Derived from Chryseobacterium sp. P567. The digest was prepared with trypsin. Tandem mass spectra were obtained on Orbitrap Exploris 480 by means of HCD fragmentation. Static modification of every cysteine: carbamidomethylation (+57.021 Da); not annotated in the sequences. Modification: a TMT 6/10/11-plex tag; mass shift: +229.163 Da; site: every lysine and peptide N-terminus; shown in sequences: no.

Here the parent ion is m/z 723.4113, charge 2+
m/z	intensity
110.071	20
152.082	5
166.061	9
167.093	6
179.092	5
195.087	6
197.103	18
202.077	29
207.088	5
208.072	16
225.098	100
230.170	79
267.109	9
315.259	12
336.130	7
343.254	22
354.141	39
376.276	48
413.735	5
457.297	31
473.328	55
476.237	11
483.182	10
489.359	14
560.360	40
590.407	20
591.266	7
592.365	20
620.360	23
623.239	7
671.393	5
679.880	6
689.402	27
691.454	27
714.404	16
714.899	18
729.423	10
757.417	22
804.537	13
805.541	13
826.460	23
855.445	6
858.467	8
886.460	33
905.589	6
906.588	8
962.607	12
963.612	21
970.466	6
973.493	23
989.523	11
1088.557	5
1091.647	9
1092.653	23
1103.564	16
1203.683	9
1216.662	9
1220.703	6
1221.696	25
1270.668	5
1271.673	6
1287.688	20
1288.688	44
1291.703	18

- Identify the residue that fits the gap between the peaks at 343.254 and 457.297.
  Observed 114.043, residue mass 114.043, matched to asparagine (N).

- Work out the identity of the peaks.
  y1 +K: 376.276
y2 +P: 473.328
y3 +S: 560.360
y4 +E: 689.402
y5 +H: 826.460
y5 2+: 413.735
y6 +Y: 989.523
y7 +N: 1103.564
b1 +L: 343.254
b2 +N: 457.297
b3 +Y: 620.360
b4 +H: 757.417
b5 +E: 886.460
b6 +S: 973.493
y4-H2O: 671.393
a1: 315.259
a3: 592.365
a4: 729.423
a5: 858.467
precursor-H2O 2+: 714.404
precursor-NH3 2+: 714.899
int. HES-H2O: 336.130
int. HES: 354.141
immonium H: 110.071
cleaved tag: 230.170

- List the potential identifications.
  LNYHESPK
Confidence: very strong
Close rivals: none close

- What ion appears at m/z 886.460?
  Peak m/z 886.460 -> b5: the first 5 residues (LNYHE), charge 1+.